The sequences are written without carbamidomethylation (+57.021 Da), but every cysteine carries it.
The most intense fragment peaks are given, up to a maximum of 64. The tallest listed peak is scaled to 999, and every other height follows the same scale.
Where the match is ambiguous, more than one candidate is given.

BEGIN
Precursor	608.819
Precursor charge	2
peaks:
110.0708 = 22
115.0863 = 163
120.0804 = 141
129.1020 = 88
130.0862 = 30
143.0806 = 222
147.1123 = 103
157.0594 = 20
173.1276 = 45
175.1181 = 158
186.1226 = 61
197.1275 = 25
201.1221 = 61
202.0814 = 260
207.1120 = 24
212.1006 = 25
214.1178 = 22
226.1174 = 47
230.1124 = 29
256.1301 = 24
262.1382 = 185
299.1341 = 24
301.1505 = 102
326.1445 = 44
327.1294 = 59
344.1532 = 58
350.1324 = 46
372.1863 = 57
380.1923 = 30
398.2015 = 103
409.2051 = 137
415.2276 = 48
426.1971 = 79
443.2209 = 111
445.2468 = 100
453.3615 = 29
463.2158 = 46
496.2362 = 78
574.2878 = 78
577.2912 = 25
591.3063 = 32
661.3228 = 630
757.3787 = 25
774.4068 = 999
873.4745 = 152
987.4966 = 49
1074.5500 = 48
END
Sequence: AASNVISEQAAR
Estimated probability: 99%
Formula: C49H85N17O19
Matched intensity: 74%
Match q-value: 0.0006
Order taken from the database: Q9-A11
Identified fragments: 175.1181 (y1), 445.2468 (y4), 574.2878 (y5), 661.3228 (y6), 774.4068 (y7), 873.4745 (y8), 1074.5500 (y10), 143.0806 (b2), 230.1124 (b3), 344.1532 (b4), 443.2209 (b5), 757.3787 (y7-NH3), 212.1006 (b3-H2O), 326.1445 (b4-H2O), 327.1294 (b4-NH3), 426.1971 (b5-NH3), 115.0863 (a2), 415.2276 (a5), 173.1276 (internal IS-CO), 186.1226 (internal NV-CO), 201.1221 (internal IS), 202.0814 (internal SN), 214.1178 (internal NV), 301.1505 (internal SNV), 372.1863 (internal ASNV)

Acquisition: Protease: trypsin. Measurements were performed with Q Exactive as the instrument. The peak lists were processed by MaxQuant, which moves fragments of known charge to their 1+ m/z.